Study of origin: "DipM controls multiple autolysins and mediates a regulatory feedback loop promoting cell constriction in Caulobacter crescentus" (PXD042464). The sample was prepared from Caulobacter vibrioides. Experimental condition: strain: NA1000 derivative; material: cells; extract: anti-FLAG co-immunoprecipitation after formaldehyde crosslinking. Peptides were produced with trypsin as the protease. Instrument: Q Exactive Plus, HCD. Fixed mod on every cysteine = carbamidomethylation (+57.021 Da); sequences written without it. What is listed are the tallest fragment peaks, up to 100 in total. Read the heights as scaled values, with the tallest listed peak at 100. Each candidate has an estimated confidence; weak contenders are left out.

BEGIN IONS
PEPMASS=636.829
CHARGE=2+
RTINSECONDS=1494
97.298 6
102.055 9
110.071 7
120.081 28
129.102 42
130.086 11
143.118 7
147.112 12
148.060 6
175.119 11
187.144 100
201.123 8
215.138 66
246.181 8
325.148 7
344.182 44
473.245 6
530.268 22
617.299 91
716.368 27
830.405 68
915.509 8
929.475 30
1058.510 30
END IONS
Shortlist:
  TLEVNVSGPGSGR - 0.99
PTMs: none
Formula: C52H89N17O20
Monoisotopic mass: 1271.6470 Da
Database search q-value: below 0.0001
From protein: Small ribosomal subunit protein uS11 (rpsK, B8H4F7)
Protein's organism: Caulobacter vibrioides
Neutral mass: 1271.643 Da
Stretches of unproven order: T1-L2, P9-G12
Fragment annotation: 102.055 is E immonium; 175.119 is y1; 187.144 is a2; 215.138 is b2; 344.182 is b3; 473.245 is y5; 530.268 is y6; 617.299 is y7; 716.368 is y8; 830.405 is y9; 929.475 is y10